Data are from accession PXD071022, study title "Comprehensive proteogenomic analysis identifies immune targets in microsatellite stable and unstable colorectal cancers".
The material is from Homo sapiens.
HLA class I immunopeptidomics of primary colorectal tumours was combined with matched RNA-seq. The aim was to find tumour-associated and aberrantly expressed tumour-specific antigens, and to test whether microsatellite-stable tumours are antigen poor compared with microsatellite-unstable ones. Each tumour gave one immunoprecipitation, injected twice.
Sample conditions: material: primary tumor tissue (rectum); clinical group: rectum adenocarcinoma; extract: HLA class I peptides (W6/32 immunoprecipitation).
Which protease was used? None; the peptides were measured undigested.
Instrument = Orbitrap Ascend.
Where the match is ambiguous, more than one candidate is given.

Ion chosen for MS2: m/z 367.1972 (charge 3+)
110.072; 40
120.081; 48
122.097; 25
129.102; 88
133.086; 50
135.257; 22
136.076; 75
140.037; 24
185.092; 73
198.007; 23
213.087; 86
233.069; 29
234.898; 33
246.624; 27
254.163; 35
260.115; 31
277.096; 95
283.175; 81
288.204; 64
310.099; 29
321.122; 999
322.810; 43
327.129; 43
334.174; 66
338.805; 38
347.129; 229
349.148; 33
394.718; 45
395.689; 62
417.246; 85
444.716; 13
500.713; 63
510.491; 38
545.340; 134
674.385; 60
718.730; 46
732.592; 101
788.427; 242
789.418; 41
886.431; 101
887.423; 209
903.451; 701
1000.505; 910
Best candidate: VPDNEKERL
Estimated confidence: firm
Monoisotopic mass: 1098.5669 Da; Mass error: +2.6 ppm; Intensity explained: 49%; Neutral mass: 1098.570 Da
Peak annotations: y8 at 1000.505 | y7 at 903.451 | y6 at 788.427 | y4 at 545.340 | y7-NH3 at 886.431 | internal PD at 213.087 | y3 at 417.246 | internal PD-CO at 185.092 | y8 3+ at 334.174 | y2 at 288.204 | y5 at 674.385 | y6 2+ at 394.718 | internal PDN at 327.129